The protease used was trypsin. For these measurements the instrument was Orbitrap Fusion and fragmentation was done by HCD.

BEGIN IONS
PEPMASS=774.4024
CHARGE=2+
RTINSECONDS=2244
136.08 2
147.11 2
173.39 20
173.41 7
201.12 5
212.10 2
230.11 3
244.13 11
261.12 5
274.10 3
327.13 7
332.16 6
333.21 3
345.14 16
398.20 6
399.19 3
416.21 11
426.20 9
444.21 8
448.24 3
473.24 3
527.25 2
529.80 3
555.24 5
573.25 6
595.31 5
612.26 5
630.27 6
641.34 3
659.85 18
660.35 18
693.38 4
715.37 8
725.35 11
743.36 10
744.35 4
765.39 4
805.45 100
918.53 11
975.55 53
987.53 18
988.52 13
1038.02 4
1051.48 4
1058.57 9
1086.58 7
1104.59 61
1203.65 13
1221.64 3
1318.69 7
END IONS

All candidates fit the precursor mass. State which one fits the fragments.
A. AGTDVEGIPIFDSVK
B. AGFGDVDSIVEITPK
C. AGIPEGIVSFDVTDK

Option A, AGTDVEGIPIFDSVK. Ion types: b and y; matched: 17 for A, 1 for B and 1 for C.

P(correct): 99%
What each peak is:
y1	147.11
b3-H2O	212.10
b3	230.11
internal GTD	274.10
b4-H2O	327.13
y3	333.21
b4	345.14
a5	416.21
b5-H2O	426.20
b5	444.21
y4	448.24
internal PIFD	473.24
b6-H2O	555.24
b6	573.25
y5	595.31
b7-H2O	612.26
b7	630.27
y12^2	659.85
y12^2 isotope	660.35
a8	715.37
b8-H2O	725.35
b8	743.36
precursor-H2O^2	765.39
y7	805.45
y8	918.53
y9	975.55
y10-H2O	1086.58
y10	1104.59
y11	1203.65
y12	1318.69